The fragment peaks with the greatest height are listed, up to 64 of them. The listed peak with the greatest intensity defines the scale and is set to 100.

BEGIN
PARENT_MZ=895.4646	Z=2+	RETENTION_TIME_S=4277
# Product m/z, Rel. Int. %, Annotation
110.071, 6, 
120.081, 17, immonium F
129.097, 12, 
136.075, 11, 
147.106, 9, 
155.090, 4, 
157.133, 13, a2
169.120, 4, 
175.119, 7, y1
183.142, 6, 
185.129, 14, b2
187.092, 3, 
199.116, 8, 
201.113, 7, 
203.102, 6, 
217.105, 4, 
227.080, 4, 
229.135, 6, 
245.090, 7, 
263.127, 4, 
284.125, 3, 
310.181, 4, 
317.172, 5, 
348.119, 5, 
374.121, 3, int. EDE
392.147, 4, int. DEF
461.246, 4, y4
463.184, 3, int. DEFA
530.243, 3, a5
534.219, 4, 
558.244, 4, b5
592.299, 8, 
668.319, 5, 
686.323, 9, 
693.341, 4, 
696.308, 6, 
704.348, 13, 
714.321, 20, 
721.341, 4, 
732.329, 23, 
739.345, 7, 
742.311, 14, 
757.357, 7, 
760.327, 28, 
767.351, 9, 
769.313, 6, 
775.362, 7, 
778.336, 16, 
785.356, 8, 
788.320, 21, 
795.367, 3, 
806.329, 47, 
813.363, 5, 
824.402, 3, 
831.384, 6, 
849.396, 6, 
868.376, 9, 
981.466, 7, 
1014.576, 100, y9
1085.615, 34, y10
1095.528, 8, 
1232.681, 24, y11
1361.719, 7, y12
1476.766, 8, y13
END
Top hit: ALEDEFAPIVIMATNR
Reliability: 99%
Modifications: none
Elemental formula: C79H128N20O25S
Error: +3.7 ppm
Bonds covered: 8 of 15
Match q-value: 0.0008

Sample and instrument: Proteins were subjected to digestion with trypsin.